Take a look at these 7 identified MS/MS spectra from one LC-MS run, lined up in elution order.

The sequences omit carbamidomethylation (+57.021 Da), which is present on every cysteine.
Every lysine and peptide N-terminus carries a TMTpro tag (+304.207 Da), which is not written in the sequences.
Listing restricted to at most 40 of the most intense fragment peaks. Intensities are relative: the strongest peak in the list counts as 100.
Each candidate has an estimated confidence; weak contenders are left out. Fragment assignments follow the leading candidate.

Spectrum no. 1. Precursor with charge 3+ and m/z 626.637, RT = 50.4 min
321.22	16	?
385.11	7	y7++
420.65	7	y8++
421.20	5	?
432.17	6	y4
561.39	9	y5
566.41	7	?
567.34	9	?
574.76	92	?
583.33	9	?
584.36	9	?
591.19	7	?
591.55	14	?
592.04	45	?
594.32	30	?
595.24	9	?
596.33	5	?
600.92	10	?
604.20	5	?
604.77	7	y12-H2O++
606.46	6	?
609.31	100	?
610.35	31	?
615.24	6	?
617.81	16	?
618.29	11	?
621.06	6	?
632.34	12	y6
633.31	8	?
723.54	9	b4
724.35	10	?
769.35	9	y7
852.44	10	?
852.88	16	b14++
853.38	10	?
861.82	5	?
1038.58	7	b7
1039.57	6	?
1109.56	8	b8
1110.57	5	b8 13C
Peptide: AEFAEADAHAEAADR
Probability: 0.90
Alternatives: -

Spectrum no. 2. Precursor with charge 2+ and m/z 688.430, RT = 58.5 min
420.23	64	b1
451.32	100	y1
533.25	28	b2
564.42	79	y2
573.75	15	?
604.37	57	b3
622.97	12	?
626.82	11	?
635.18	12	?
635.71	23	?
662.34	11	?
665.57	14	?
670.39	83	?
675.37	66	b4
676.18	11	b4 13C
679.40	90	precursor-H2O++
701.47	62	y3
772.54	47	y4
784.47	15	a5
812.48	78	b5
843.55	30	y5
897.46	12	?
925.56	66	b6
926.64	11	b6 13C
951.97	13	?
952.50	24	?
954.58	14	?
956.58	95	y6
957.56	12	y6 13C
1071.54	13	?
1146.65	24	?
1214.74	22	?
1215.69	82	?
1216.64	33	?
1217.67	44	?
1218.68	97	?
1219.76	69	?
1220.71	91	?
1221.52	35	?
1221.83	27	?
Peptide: DLAAHLK
Probability: 0.99
Alternatives: -

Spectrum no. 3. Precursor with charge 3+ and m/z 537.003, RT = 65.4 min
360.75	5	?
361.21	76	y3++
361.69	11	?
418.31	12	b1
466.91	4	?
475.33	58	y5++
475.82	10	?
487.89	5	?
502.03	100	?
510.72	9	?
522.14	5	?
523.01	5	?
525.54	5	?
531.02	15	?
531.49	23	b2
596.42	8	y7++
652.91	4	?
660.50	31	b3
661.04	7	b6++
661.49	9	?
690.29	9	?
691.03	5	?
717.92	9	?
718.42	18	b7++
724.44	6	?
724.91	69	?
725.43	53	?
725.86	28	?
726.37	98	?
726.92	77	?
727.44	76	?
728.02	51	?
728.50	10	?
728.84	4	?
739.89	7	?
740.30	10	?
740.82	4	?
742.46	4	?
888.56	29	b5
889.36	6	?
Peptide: IIELDKNR
Probability: 0.99
Alternatives: -

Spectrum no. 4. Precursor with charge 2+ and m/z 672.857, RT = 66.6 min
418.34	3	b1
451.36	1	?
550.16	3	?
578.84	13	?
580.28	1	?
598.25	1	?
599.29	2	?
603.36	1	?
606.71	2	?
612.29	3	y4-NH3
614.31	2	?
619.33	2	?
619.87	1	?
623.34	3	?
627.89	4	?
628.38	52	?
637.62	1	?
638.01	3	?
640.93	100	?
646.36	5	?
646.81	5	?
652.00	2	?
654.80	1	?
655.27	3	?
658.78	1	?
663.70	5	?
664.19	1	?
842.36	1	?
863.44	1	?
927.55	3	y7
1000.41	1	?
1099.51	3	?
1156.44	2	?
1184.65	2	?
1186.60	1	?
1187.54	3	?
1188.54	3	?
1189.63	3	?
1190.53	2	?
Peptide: IGQLCM[Oxidation]FR
Probability: 0.90
Alternatives: -

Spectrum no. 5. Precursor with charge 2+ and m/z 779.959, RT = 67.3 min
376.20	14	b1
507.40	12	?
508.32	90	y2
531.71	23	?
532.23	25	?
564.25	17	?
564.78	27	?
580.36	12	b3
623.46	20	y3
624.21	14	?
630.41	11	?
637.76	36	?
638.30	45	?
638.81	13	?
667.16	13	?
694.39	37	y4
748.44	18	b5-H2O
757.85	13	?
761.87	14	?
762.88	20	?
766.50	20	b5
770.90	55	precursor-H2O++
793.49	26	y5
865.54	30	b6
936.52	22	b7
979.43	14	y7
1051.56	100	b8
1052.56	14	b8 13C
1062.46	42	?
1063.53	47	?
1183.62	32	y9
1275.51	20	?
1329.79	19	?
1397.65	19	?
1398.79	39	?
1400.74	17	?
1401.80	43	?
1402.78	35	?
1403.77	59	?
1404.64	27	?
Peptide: AGFSVVADGK
Probability: 0.99
Alternatives: -

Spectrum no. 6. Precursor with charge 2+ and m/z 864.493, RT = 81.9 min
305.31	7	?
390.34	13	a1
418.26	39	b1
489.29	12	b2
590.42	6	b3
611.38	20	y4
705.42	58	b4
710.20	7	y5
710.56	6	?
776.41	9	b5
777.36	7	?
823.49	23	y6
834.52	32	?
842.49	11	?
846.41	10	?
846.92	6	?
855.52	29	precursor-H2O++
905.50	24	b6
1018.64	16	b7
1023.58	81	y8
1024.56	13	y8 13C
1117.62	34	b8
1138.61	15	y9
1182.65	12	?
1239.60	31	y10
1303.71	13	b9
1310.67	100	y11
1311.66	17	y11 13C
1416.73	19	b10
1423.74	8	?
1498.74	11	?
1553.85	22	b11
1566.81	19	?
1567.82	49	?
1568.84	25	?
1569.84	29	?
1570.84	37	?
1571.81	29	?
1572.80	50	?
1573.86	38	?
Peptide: IATDAEIVWLHR
Probability: 0.99
Alternatives: -

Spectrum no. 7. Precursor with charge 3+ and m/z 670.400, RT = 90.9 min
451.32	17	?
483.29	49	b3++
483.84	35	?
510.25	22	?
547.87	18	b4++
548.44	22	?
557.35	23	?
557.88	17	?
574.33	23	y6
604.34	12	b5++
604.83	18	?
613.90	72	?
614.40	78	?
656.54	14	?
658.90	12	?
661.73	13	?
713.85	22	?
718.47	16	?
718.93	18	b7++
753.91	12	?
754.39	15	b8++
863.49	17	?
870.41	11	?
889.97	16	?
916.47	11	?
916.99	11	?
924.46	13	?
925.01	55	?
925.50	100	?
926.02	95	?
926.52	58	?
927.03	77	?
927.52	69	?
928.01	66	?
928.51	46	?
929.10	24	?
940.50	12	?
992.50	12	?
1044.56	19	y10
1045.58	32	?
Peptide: KIDEIVEAIGSAR
Probability: 0.90
Alternatives: -

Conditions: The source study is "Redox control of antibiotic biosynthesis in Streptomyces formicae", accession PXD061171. Species sampled: Streptomyces formicae. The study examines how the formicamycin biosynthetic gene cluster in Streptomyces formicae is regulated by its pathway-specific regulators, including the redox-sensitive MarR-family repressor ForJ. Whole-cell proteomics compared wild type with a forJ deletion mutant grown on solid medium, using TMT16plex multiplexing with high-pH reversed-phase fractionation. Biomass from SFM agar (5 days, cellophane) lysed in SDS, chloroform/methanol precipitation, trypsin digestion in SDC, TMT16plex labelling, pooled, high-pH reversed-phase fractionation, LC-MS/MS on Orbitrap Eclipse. The sample was digested using trypsin. Measured on Orbitrap Eclipse (CID). Fragments were measured at unit resolution, so match them within 0.5 m/z.